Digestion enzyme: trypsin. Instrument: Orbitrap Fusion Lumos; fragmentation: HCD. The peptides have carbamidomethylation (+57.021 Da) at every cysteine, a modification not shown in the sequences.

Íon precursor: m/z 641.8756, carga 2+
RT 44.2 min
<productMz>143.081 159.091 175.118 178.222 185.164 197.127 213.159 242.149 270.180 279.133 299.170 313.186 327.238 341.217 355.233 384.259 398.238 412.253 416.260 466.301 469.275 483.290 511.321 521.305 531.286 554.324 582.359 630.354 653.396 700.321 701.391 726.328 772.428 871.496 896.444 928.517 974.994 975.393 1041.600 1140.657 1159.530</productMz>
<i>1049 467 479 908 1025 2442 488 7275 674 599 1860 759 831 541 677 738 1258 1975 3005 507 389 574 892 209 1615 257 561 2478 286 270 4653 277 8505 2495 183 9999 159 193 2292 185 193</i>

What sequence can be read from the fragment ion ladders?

The precursor ion (m/z 641.8756, charge 2+) has a neutral mass of 1281.737 Da.

Start at 19.018 (water plus a proton) and follow the y series from the C-terminus:
y1 175.118: +156.100 = R
y? 416.260: +241.142 = possibly L/I + Q
y? 531.286: +115.026 = D
y? 630.354: +99.068 = V
y? 701.391: +71.037 = A
y? 772.428: +71.037 = A
y? 871.496: +99.068 = V
y? 928.517: +57.021 = G
y? 1041.600: +113.083 = L/I
Gap between the last y ion and the whole peptide (MH+): 241.14 = possibly L/I + Q

b series, N-terminal residue first, counted from a proton (1.007):
b2 143.081: +142.074 = a mass that would fit A + A
b3 242.149: +99.068 = V
b4 355.233: +113.084 = L/I
b5 412.253: +57.020 = G
b6 511.321: +99.068 = V
b7 582.359: +71.038 = A
b8 653.396: +71.037 = A

From these steps alone: {142.074}VLGVAAVD{241.142}R. Read L as L or I.

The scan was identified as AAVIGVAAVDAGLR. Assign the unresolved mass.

142.074 = AA (calculated 142.074)
241.142 = AGL (calculated 241.143)
Peptide mass: 1281.740 Da (calculated).

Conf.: 99%
Assignments: 143.081 is b2+; 175.118 is y1+; 185.164 is int(VI-CO); 213.159 is int(VI); 242.149 is b3+; 270.180 is int(VIG); 299.170 is int(GVAA); 327.238 is a4+; 341.217 is int(AVIG); 355.233 is b4+; 384.259 is a5+; 412.253 is b5+; 416.260 is y4+; 511.321 is b6+; 521.305 is y11++; 531.286 is y5+; 582.359 is b7+; 630.354 is y6+; 653.396 is b8+; 701.391 is y7+; 772.428 is y8+; 871.496 is y9+; 928.517 is y10+; 1041.600 is y11+